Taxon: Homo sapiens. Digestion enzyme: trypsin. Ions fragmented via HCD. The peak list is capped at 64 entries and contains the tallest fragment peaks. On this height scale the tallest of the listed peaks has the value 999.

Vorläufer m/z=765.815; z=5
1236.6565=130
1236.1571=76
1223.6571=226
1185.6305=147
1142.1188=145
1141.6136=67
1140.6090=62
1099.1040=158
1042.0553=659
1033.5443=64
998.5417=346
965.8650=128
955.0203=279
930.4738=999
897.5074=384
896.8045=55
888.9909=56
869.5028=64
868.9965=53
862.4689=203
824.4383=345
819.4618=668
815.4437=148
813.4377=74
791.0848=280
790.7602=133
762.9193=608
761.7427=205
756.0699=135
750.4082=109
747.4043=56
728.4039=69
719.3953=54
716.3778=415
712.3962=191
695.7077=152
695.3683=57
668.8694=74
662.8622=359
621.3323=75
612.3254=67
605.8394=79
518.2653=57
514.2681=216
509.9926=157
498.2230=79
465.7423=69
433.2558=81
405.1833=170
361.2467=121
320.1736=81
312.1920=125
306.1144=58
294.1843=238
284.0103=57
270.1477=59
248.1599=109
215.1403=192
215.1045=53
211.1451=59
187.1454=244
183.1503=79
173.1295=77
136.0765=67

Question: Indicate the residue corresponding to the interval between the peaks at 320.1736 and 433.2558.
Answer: The spacing of 113.0822 matches leucine or isoleucine (L/I), whose residue mass is 113.0841.

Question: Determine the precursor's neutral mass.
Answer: The neutral mass is 3824.039 Da, from (m/z − 1.00728) × 5.

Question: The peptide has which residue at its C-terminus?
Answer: Arginine [R].

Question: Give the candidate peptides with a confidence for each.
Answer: YRIPADVDPLTITSSLSSDGVLTVNGPRKQVSGPER
Match probability: 99%

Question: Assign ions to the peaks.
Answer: 136.0765 Imm-Y, 183.1503 internal IP-CO, 187.1454 internal LT-CO, 211.1451 internal IP, 215.1045 internal DV, 215.1403 internal LT, 294.1843 internal PLT-H2O, 312.1920 internal PLT, 320.1736 b2, 433.2558 b3, 465.7423 b8 2+, 498.2230 internal PADVD, 514.2681 b9 2+, 605.8394 y11 2+, 612.3254 b11-H2O 2+, 621.3323 b11 2+, 662.8622 y12 2+, 668.8694 b12-H2O 2+, 712.3962 y13 2+, 716.3778 b6, 719.3953 b13-H2O 2+, 728.4039 b13 2+, 761.7427 y22 3+, 762.9193 y14 2+, 790.7602 y23 3+, 815.4437 b7, 819.4618 y15 2+, 824.4383 y24 3+, 868.9965 y16 2+, 869.5028 y16 2+ M+1, 888.9909 y17-NH3 2+, 897.5074 y17 2+, 930.4738 b8, 955.0203 y18 2+, 965.8650 y28 3+, 998.5417 y19 2+, 1033.5443 y20-NH3 2+, 1042.0553 y20 2+, 1140.6090 b10, 1141.6136 b10 M+1, 1142.1188 y22 2+, 1185.6305 y23 2+, 1223.6571 b11-H2O, 1236.1571 y24 2+, 1236.6565 y24 2+ M+1